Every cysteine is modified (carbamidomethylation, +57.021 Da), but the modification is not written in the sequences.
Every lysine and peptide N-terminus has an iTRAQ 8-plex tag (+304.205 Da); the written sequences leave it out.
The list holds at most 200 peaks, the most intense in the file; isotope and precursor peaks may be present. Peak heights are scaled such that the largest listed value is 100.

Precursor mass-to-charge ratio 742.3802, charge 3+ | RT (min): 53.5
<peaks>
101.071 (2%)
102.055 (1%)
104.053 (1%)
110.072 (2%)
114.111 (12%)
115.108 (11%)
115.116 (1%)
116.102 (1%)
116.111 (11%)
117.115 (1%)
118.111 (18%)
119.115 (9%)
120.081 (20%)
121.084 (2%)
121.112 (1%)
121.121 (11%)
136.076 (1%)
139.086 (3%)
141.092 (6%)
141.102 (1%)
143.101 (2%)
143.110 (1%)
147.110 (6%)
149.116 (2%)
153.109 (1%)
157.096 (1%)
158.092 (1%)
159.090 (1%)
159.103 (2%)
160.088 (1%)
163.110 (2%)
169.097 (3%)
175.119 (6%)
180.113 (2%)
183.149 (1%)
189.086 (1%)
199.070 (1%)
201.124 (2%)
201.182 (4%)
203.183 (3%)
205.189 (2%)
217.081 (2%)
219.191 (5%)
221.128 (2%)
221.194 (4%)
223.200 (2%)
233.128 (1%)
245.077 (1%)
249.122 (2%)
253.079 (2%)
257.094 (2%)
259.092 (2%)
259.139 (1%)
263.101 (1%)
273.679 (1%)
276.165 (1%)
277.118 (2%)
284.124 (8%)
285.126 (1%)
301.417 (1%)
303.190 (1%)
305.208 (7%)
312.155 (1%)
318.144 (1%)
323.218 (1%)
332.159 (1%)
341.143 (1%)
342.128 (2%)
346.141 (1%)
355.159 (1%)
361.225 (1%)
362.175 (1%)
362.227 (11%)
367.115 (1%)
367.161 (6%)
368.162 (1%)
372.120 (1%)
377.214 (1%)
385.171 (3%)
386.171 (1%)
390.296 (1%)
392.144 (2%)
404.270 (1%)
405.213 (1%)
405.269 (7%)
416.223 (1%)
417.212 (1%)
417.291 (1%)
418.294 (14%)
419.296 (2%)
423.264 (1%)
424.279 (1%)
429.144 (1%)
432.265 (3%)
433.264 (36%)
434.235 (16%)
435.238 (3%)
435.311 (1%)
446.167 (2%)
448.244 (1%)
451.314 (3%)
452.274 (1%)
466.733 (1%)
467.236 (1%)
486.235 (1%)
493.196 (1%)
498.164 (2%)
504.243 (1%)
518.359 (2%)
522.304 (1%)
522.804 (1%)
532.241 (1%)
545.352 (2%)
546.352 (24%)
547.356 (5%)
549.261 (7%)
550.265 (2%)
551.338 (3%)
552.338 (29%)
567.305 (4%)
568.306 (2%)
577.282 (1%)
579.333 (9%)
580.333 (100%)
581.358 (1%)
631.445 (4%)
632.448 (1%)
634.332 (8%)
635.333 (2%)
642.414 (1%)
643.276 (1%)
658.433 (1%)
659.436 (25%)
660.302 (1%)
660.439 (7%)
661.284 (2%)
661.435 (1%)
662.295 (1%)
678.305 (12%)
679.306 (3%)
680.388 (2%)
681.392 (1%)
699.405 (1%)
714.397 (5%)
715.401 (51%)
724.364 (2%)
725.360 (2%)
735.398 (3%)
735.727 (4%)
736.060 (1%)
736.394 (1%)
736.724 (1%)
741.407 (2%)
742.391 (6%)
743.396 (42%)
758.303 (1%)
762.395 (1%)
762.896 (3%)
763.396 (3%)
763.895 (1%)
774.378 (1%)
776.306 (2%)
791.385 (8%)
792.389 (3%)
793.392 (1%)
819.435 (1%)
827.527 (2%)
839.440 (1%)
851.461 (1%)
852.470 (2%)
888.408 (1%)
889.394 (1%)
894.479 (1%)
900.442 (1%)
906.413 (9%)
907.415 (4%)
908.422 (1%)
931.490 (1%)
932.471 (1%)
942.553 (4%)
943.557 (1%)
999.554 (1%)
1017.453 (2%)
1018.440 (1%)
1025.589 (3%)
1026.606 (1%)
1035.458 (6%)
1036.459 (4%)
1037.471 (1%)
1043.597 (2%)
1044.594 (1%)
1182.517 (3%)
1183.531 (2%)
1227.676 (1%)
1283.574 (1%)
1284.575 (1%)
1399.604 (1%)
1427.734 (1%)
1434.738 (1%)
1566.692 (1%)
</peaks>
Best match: LQIPADTFEDIEDGTTR (almost certain)
Precursor error: +1.0 ppm
Matched intensity: 36%
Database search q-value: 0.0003
Protein: Dystroglycan 1 (C7M84_010936, A0A3R7M210)
Observed mass: 2224.119 Da
Stretches of unproven order: P4-A5
Fragment ions:
mz,ion
659.44,b3
546.35,b2
118.11,tag reporter
434.24,y4
418.29,b1
114.11,tag reporter
678.31,y6
121.12,tag reporter
115.11,tag reporter
116.11,tag reporter
119.12,tag reporter
906.41,y8
284.12,int PAD
791.39,y7
660.44,b3 isotope
549.26,y5
1035.46,y9
175.12,y1
547.36,b2 isotope
907.42,y8 isotope
631.45,a3
942.55,b6
1036.46,y9 isotope
679.31,y6 isotope
1025.59,b7-H2O
435.24,y4 isotope
385.17,int PADT
1182.52,y10
792.39,y7 isotope
1017.45,y9-H2O
518.36,a2
1043.60,b7
550.27,y5 isotope
827.53,b5
392.14,int FED
419.30,b1 isotope
101.07,imm. Q
661.28,y6-NH3
102.06,imm. E
943.56,b6 isotope
1044.59,b7 isotope
660.30,y6-H2O
1037.47,y9 2nd isotope
276.17,y2
1283.57,y11
390.30,a1
1566.69,y14
793.39,y7 2nd isotope
259.14,y2-NH3
115.12,tag reporter
1018.44,y9-NH3
285.13,int PAD isotope
908.42,y8 2nd isotope
1434.74,b10
889.39,y8-NH3
532.24,y5-NH3
158.09,y1-NH3
117.12,tag reporter
416.22,y4-H2O
121.11,tag reporter
377.21,y3
642.41,b3-NH3
116.10,tag reporter
417.21,y4-NH3
888.41,y8-H2O
1284.58,y11 isotope
632.45,a3 isotope
386.17,int PADT isotope

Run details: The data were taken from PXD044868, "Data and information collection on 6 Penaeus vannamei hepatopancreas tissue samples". Sample species: Penaeus vannamei. The sample: material: hepatopancreas; treatment: white spot syndrome virus infection; time: 12 h post infection. The proteins were cleaved with trypsin. Analysis was carried out on Q Exactive HF.